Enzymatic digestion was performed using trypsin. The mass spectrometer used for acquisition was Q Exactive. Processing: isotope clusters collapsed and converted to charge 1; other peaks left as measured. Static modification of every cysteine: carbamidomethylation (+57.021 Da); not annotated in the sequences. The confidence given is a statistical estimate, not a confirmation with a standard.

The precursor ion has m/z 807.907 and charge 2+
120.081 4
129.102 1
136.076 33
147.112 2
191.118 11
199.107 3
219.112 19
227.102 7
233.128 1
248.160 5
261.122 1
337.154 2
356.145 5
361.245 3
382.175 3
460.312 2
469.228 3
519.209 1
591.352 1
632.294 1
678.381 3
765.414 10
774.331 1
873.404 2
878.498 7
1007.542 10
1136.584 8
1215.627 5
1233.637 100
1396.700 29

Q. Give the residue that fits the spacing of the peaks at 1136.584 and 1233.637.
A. The gap amounts to 97.053; the matching residue is proline (P) at residue mass 97.053.

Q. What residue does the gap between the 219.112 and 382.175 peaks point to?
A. Measured gap 163.063 versus residue mass 163.063: a match to tyrosine (Y).

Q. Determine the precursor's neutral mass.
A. 1613.799 Da, calculated as (m/z − 1.00728) × 2.

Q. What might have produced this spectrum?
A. AFYPEEISSMVLTK
ID confidence: 99%

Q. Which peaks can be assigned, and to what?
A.
- 147.11: y1
- 248.16: y2
- 361.25: y3
- 460.31: y4
- 591.35: y5
- 678.38: y6
- 765.41: y7
- 878.50: y8
- 1007.54: y9
- 1136.58: y10
- 1233.64: y11
- 1396.70: y12
- 219.11: b2
- 382.18: b3
- 129.10: y1-H2O
- 1215.63: y11-H2O
- 191.12: a2
- 199.11: internal PE-CO
- 227.10: internal PE
- 233.13: internal YP-CO
- 261.12: internal YP
- 356.15: internal PEE
- 469.23: internal PEEI
- 519.21: internal YPEE
- 120.08: Imm-F
- 136.08: Imm-Y